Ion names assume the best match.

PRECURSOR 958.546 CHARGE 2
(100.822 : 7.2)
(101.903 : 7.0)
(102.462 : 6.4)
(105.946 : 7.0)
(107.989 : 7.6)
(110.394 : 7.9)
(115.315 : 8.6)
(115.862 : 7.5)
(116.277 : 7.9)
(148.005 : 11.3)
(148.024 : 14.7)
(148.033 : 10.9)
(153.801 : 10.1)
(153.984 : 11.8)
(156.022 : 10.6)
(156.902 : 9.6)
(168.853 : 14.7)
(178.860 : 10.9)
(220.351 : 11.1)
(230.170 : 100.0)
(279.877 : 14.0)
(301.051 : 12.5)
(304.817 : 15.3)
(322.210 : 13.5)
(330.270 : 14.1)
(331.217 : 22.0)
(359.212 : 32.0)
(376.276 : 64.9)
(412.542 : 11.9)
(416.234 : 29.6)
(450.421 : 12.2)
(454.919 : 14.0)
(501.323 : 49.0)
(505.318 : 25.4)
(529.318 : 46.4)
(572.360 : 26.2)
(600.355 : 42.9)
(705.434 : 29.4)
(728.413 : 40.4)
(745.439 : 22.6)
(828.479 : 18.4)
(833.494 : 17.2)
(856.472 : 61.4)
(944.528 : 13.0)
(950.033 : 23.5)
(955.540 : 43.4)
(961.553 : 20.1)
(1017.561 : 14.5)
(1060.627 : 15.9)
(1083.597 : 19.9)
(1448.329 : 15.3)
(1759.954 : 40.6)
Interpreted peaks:
whole tag	230.170
a1	331.217
b1	359.212
y1	376.276
b2	416.234
a3	501.323
y2	505.318
b3	529.318
a4	572.360
b4	600.355
y4	705.434
b5	728.413
a6	828.479
y5	833.494
b6	856.472
y6-NH3	944.528
parent-NH3++	950.033
b7	955.540
y6	961.553
y7	1060.627
b8	1083.597
Best match: (tmt)-EGLAQQVQQSLEK(tmt)
Posterior probability: 0.99
Not ruled out: none close
Modified residues: a TMT 6/10/11-plex tag on the N-terminus and a TMT 6/10/11-plex tag on K13 | Monoisotopic mass: 1915.0780 Da | Intensity explained: 66% | Bond coverage: 11 of 12 | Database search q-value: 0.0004 | Protein match: Protein phosphatase 1 regulatory subunit 21 (Ppp1r21, Q3TDD9) | Organism: Mus musculus | Observed mass: 1915.077 Da | Residues whose order the peaks leave open: S10-L11

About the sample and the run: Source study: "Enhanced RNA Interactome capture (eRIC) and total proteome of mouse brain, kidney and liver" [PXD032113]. In terms of species, the sample is from Mus musculus. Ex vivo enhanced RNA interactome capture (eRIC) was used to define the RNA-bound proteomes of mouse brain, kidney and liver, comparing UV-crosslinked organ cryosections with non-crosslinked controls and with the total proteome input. Conditions of this sample: strain: C57BL/6J; genotype: wild type. For digestion, trypsin was used. Spectra were acquired on Orbitrap Fusion Lumos.